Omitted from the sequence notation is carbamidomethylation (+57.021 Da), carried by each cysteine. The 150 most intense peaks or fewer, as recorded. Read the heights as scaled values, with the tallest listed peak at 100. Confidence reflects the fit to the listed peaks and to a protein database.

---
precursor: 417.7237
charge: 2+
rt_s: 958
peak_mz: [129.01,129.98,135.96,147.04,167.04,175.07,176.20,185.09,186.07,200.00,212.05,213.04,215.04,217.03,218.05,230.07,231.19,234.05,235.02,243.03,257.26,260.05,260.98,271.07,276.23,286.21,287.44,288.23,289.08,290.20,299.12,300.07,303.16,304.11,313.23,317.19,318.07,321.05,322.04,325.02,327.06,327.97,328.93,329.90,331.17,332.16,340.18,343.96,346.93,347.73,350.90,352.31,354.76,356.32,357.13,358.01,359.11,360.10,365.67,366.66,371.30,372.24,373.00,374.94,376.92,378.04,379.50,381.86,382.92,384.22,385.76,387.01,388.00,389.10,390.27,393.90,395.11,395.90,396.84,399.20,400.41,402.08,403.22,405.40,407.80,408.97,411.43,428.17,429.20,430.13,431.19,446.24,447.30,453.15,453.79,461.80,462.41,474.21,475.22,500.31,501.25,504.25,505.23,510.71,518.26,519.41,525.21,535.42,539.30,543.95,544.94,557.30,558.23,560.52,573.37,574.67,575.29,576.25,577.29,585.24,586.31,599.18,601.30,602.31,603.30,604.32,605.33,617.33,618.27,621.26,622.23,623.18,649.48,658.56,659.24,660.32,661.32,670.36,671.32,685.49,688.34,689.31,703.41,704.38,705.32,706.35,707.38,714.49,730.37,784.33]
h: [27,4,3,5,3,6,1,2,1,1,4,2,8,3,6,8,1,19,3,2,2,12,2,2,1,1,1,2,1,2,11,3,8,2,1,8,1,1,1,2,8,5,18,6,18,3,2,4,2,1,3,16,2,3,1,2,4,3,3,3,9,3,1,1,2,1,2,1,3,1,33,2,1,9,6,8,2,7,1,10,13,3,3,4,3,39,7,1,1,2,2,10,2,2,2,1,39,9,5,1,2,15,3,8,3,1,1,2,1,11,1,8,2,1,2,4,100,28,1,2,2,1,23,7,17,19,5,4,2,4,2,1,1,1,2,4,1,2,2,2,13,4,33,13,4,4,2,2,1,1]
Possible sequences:
#1 MKEEVAK | 0.99
Mods: none
Elemental formula: C35H63N9O12S
Theoretical neutral mass: 833.4317 Da
Matched intensity: 40%
Bonds covered: 6 of 6
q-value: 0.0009
Taxon: Thermaerobacillus caldiproteolyticus
Neutral mass: 833.433 Da
Peak assignments:
ion	m/z
y1-H2O	129.01
y1	147.04
y2	218.05
b2-NH3	243.03
b2	260.05
y3-H2O	299.12
y3	317.19
y6²⁺	352.31
b3-H2O	371.30
b3	389.10
prec-H2O²⁺	408.97
y4	446.24
y4 13C	447.30
b4	518.26
b4 13C	519.41
y5-H2O	557.30
y5	575.29
y5 13C	576.25
b5	617.33
b5 13C	618.27
b6	688.34
b6 13C	689.31
y6	703.41
y6 13C	704.38

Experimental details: The biological source of the sample is Thermaerobacillus caldiproteolyticus. Sample details: strain: 1A02591; material: culture supernatant (secretome); medium: casein medium (0.3% casein, 0.2% yeast extract, artificial seawater, pH 7.5); time: 12 h growth at 55°C; extract: TCA/acetone precipitated proteins, trypsin digest; genome: JAEILW000000000. The digest was prepared with trypsin. Spectra from LTQ Orbitrap Elite, fragmentation method CID. The fragment scans are low resolution (about ±0.5 m/z).